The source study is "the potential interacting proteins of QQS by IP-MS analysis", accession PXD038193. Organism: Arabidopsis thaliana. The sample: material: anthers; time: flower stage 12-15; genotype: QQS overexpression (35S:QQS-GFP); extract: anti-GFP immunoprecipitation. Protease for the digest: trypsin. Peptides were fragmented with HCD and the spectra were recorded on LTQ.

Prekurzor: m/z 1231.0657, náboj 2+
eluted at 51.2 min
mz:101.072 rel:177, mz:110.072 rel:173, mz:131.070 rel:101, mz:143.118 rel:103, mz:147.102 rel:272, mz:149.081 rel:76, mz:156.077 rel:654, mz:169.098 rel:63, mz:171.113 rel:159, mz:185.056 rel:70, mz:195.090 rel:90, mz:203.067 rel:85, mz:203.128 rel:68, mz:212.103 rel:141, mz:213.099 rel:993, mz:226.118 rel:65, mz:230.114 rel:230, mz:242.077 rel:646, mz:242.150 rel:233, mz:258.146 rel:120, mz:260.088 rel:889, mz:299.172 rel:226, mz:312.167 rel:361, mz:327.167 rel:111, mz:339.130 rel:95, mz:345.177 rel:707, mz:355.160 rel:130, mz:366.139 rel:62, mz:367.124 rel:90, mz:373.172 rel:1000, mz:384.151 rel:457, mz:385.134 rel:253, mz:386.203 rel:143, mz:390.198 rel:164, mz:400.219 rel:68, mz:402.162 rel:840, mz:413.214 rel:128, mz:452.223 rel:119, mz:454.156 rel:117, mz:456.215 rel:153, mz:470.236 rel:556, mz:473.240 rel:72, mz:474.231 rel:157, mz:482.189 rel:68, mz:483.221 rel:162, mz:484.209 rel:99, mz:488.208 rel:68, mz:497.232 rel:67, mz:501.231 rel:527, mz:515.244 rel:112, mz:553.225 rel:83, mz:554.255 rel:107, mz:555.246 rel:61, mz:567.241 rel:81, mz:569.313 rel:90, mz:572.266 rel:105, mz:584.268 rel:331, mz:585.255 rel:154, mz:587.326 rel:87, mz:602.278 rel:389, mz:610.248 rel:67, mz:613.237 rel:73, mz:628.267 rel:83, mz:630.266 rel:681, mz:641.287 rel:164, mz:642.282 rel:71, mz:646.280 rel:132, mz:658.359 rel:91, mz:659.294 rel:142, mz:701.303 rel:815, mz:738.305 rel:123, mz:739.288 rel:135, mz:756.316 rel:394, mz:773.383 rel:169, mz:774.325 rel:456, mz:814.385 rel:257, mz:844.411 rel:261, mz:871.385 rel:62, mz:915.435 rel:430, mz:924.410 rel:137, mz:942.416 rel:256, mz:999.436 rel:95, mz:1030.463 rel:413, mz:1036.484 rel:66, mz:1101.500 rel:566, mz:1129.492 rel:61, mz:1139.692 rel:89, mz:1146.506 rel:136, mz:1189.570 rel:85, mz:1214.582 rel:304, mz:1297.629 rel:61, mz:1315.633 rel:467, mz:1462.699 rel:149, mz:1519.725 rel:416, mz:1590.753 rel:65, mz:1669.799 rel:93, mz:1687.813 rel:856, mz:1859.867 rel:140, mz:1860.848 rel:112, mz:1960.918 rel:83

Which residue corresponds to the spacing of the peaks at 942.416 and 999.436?
Observed difference: 57.020. Matching residue: glycine (G). Residue mass: 57.021.

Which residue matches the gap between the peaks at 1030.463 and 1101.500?
The step is 71.037; alanine (A) has residue mass 71.037 and matches it.

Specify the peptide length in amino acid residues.
It contains 25 residues.

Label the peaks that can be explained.
156.077 y1 +H | 213.099 y2 +G | 312.167 y3 +V | 413.214 y4 +T | 470.236 y5 +G | 630.266 y6 +C[+57.0215] | 701.303 y7 +A | 814.385 y8 +L | 915.435 y9 +T | 1030.463 y10 +D | 1101.500 y11 +A | 1214.582 y12 +L | 1315.633 y13 +T | 1462.699 y14 +F | 1519.725 y15 +G | 1590.753 y16 +A | 1687.813 y17 +P | 844.411 y17^2 | 1859.867 y19 +GD | 1960.918 y20 +T | 203.067 b2 +DS | 260.088 b3 +G | 373.172 b4 +L | 501.231 b5 +Q | 602.278 b6 +T | 659.294 b7 +G | 774.325 b8 +D | 871.385 b9 +P | 942.416 b10 +A | 999.436 b11 +G | 1146.506 b12 +F | 195.090 y2-H2O | 452.223 y5-H2O | 1297.629 y13-H2O | 1669.799 y17-H2O | 185.056 b2-H2O | 242.077 b3-H2O | 355.160 b4-H2O | 483.221 b5-H2O | 484.209 b5-NH3 | 584.268 b6-H2O | 585.255 b6-NH3 | 641.287 b7-H2O | 756.316 b8-H2O | 924.410 b10-H2O | 345.177 a4 | 143.118 internal-GL-CO | 169.098 internal-PA | 171.113 internal-GL | 212.103 internal-QT-H2O | 226.118 internal-PAG | 230.114 internal-QT | 242.150 internal-LQ | 258.146 internal-SGL | 299.172 internal-GLQ | 386.203 internal-SGLQ | 400.219 internal-GLQT | 402.162 internal-QTGD | 101.072 Imm-Q | 110.072 Imm-H

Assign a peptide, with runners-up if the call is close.
DSGLQTGDPAGFTLADTLAC[+57.0215]GTVGH (prob. 0.99)

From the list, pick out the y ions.
y1, y2, y3, y4, y5, y6, y7, y8, y9, y10, y11, y12, y13, y14, y15, y16, y17, y19 and y20.

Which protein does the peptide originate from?
Photosystem I reaction center subunit psaK, chloroplastic (PSAK, Q9SUI5), residues 90 to 114; number of other genes with the same peptide: 3.